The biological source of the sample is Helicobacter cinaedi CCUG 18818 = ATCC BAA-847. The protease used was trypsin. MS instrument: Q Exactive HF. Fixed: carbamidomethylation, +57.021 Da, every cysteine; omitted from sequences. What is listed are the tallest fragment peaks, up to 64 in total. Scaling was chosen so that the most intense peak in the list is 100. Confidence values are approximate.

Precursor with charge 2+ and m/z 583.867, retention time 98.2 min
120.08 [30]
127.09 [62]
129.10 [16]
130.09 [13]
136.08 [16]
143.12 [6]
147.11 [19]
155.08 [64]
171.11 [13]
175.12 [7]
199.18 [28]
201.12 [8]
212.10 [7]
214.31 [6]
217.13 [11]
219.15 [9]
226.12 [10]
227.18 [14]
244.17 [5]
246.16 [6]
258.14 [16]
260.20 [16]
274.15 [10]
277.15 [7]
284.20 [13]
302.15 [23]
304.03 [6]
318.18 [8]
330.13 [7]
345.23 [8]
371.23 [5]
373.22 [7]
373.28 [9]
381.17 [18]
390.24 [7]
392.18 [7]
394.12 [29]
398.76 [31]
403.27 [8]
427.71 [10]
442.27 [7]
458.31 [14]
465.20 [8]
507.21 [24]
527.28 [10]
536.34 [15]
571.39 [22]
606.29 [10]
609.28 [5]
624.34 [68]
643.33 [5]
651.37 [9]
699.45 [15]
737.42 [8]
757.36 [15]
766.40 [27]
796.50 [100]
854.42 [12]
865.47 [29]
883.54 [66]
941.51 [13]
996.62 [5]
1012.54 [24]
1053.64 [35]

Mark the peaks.
y1 +R	175.12
y2 +A	246.16
y3 +V	345.23
y4 +L	458.31
y5 +I	571.39
y6 +Q	699.45
y7 +P	796.50
y7²⁺	398.76
y8 +S	883.54
y8²⁺	442.27
y9 +I	996.62
y10 +G	1053.64
b2 +IG	171.11
b3 +I	284.20
b4 +S	371.23
y7-NH3²⁺	390.24
a2	143.12
int(GIS)	258.14

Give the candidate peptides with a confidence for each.
IGISPQILVAR (0.99)
Likely interfering peptide: GPFVDDYLIK [z=2] - y1 147.11, b2 155.08, y2 260.20, b3 302.15, y3 373.28, y4 536.34, y5 651.37, y6 766.40, y7 865.47, y8 1012.54